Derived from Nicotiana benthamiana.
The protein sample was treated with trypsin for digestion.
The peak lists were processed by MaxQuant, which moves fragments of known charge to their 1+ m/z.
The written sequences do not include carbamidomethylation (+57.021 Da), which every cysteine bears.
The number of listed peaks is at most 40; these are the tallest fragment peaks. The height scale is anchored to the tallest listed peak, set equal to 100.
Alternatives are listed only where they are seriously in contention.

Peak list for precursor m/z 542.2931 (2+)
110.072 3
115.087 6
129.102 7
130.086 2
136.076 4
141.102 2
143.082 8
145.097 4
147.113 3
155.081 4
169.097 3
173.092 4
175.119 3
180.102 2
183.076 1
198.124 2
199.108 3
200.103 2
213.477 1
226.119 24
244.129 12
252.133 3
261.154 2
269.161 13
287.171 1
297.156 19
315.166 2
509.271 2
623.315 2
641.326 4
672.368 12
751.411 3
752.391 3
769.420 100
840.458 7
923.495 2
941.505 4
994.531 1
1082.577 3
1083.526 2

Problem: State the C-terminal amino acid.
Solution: The residue is lysine (K).

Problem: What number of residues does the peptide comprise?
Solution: Length: 11 residues.

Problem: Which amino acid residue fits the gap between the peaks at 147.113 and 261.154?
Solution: A difference of 114.041 is observed; it matches asparagine (N), residue mass 114.043.

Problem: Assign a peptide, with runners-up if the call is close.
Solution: AATAPPNSLNK
P(correct): 99%

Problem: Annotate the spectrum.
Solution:
ion	m/z
y7	769.420
b3-H2O	226.119
b4-H2O	297.156
b3	244.129
y6	672.368
b2	143.082
y8	840.458
y1-H2O	129.102
a2	115.087
int(AT-CO)	145.097
int(AT)	173.092
int(AT-H2O)	155.081
y9	941.505
y1	147.113
y7-H2O	751.411
int(AP)	169.097
y7-NH3	752.391
y9-H2O	923.495
y2	261.154
b4	315.166
int(AP-CO)	141.102
y1-NH3	130.086
b6	509.271
b7	623.315
a4	287.171
y10-H2O	994.531

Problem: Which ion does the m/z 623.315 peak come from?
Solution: m/z 623.315 is labelled b7, which refers to the first 7 residues (AATAPPN), charge 1+.

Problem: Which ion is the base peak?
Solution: Ion y7 is the peak at m/z 769.420: the last 7 residues (PPNSLNK), charge 1+.

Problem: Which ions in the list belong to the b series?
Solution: b2, b3, b4, b6 and b7.

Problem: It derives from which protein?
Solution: Vesicle-associated membrane protein 722-like (LOC104211969, A0A1U7UZ40, Nicotiana sylvestris), residues 99 to 109.